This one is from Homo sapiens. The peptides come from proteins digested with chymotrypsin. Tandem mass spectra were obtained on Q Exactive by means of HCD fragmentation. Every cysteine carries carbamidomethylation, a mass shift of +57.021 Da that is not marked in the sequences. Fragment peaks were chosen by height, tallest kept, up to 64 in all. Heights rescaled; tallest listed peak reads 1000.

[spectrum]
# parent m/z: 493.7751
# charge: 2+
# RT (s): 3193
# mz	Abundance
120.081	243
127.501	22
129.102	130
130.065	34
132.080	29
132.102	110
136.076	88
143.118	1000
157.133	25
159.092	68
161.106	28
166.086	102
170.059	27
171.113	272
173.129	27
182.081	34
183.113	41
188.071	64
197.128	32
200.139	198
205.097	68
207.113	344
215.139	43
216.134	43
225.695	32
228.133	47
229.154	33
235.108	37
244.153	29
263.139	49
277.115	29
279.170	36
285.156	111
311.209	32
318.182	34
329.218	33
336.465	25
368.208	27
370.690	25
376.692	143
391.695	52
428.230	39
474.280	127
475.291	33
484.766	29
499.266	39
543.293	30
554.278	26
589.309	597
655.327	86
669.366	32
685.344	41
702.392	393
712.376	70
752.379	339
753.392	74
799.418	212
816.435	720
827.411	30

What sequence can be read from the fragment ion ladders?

The precursor's neutral mass is 985.536 Da, given m/z 493.7751 and charge 2+.

y ladder, read from the C-terminal end, beginning with water plus a proton (19.018):
y1 132.102: +113.084 = L/I
y2 318.182: +186.080 = W
y3 474.280: +156.098 = R
y4 589.309: +115.029 = D
y5 702.392: +113.083 = L/I
y6 816.435: +114.043 = N
The last y ion falls 170.11 short of MH+, which corresponds to a gap that may be A + V, or G + L/I (this step gives no order)

b ions read from the N-terminal end; the starting point is a proton (1.007):
b2 171.113: +170.106 = a gap that may be A + V, or G + L/I (this step gives no order)
b3 285.156: +114.043 = N
b? 669.366: +384.210 = an open gap
Mass difference, last b ion to MH+ minus H2O: 299.17 = a gap that may be L/I + W (this step gives no order)

Sequence with mass gaps: <gap 170.106>NLDRWL. L = Leu or Ile.

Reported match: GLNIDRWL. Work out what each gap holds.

170.106 = GL (calculated 170.106)
Calculated mass 985.535 Da; observed 985.536 Da.

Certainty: 99%
Peak assignments:
ion	m/z
y1+	132.102
a2+	143.118
Imm-W	159.092
b2+	171.113
LN-CO internal	200.139
LN internal	228.133
b3+	285.156
y2+	318.182
b7++	428.230
y3+	474.280
p-H2O++	484.766
y4+	589.309
b6+	669.366
y5+	702.392
y6+	816.435